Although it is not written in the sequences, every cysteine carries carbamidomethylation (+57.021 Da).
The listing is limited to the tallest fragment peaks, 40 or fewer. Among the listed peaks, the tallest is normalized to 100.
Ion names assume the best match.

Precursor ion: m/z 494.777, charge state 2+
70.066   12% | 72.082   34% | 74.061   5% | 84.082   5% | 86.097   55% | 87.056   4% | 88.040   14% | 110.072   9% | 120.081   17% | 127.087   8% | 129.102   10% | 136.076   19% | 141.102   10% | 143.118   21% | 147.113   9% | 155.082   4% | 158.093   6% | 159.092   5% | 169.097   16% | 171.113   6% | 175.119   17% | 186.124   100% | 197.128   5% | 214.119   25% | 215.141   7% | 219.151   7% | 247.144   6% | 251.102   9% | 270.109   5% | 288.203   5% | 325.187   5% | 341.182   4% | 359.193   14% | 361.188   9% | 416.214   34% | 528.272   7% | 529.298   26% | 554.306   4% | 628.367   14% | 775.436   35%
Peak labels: 147.11 [y1 +K] | 359.19 [y3 +PD] | 416.21 [y4 +G] | 529.30 [y5 +I] | 628.37 [y6 +V] | 775.44 [y7 +F] | 214.12 [b2 +NV] | 361.19 [b3 +F] | 129.10 [y1-H2O] | 341.18 [y3-H2O] | 87.06 [a1] | 186.12 [a2] | 127.09 [int. GP-CO] | 143.12 [int. IG-CO] | 155.08 [int. GP] | 171.11 [int. IG] | 219.15 [int. VF-CO] | 247.14 [int. VF] | 270.11 [int. GPD] | 70.07 [imm(P)] | 72.08 [imm(V)] | 84.08 [imm(K-NH3)] | 86.10 [imm(L/I)] | 88.04 [imm(D)] | 120.08 [imm(F)]
Peptide call: NVFVIGPDK - high
Mods: none
Chemical formula: C46H73N11O13
Calculated monoisotopic mass: 987.5389 Da
Protein's organism: Frankia alni
Residues the ladder does not order: N1-V2, P7-D8

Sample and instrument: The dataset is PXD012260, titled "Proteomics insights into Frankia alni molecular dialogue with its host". Sample origin: Frankia alni ACN14a. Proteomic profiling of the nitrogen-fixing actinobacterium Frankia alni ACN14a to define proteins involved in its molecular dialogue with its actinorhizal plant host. Sample conditions: strain: ACN14a. Digested with trypsin. The mass spectrometer used for acquisition was Q Exactive.